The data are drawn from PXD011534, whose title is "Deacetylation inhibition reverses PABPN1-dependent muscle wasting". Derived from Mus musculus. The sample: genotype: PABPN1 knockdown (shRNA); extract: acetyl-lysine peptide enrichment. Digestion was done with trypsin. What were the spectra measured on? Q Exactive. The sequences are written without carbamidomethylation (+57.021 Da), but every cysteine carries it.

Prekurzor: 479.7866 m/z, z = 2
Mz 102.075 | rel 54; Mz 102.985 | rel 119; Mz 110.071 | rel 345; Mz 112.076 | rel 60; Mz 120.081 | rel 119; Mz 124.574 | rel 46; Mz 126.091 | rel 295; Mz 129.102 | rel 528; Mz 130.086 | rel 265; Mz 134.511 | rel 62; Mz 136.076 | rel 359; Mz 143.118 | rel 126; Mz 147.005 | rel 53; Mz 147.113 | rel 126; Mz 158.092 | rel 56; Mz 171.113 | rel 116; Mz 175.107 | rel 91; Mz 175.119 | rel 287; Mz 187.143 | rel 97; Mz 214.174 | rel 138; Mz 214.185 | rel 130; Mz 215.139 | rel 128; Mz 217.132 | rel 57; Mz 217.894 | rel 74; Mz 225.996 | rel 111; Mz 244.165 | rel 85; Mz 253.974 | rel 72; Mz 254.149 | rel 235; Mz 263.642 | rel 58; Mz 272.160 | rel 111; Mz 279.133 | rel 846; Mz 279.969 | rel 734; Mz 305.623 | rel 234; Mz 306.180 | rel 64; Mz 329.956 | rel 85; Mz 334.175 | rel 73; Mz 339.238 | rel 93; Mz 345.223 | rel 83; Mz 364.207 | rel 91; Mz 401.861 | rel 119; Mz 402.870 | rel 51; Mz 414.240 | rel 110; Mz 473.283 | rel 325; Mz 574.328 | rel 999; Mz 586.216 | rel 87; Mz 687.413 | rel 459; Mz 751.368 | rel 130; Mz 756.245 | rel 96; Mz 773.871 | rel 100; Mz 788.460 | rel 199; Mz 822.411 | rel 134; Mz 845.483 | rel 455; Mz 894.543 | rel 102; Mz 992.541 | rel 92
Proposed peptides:
#1 LGTLTQK[+42.0106]R | 0.99
Elemental formula: C41H75N13O13 | Theoretical neutral mass: 957.5607 Da | Precursor mass error: -2.2 ppm | Share of listed intensity explained: 39% | Bond coverage: 7 of 7 | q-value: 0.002
Peak identities: 574.328 y4, 687.413 y5, 845.483 y7, 473.283 y3, 126.091 immonium K(ac)-NH3, 175.119 y1, 254.149 b3-H2O, 788.460 y6, 143.118 a2, 171.113 b2, 272.160 b3, 414.240 y7-H2O++, 244.165 a3, 345.223 y2, 158.092 y1-NH3